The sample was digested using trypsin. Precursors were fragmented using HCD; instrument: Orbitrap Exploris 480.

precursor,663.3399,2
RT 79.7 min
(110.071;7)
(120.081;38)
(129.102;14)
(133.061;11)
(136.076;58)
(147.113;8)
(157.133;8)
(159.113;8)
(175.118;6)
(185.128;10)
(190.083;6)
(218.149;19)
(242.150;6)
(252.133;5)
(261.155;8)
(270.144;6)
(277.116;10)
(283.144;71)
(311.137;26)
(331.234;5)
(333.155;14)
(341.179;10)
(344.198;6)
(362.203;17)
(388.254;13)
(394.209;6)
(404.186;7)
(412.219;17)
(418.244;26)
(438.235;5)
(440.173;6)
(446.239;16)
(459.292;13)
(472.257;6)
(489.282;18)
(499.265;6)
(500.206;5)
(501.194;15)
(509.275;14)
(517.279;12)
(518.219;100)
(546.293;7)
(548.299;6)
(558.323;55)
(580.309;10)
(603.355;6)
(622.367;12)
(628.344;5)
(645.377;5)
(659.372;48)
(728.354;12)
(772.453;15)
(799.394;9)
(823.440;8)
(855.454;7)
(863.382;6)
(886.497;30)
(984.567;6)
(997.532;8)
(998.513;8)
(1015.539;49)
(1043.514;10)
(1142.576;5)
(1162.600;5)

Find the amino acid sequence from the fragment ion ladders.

A neutral mass of 1324.665 Da follows from the precursor at m/z 663.3399 with charge 2+.

The y-ion series, read from the C-terminus, with a start of 19.018 (water plus a proton):
y1 147.113: +128.095 = K
y? 261.155: +114.042 = maybe N, or G + G
y? 362.203: +101.048 = T
y? 558.323: +196.120 = a gap that could be P + V
y? 659.372: +101.049 = T
y? 772.453: +113.081 = L/I
y? 886.497: +114.044 = N
y? 1015.539: +129.042 = E
y? 1162.600: +147.061 = F
Difference between MH+ and the last y ion: 163.07 = Y

The steps fix YFENLT{196.120}T{114.042}K, where a mass stands for residues that they leave open. Read L as L or I.

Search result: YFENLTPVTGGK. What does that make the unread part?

- PV: calculated 196.121, observed 196.120
- GG: calculated 114.043, observed 114.042
Its calculated mass is 1324.666 Da, and the precursor gives 1324.665.

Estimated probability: 99%
What each peak is:
| m/z | ion |
|---|---|
| 147.11 | y1 |
| 261.16 | y3 |
| 362.20 | y4 |
| 558.32 | y6 |
| 659.37 | y7 |
| 772.45 | y8 |
| 886.50 | y9 |
| 1015.54 | y10 |
| 1162.60 | y11 |
| 311.14 | b2 |
| 129.10 | y1-H2O |
| 997.53 | y10-H2O |
| 998.51 | y10-NH3 |
| 499.27 | y10-H2O++ |
| 283.14 | a2 |
| 412.22 | PVTGG internal |
| 120.08 | imm F |
| 136.08 | imm Y |
Looks chimeric with: SVPTAAAPIPGSSGN (2+), giving y1 133.06, y2 190.08, y3 277.12, y6 518.22, y8 728.35, y9 799.39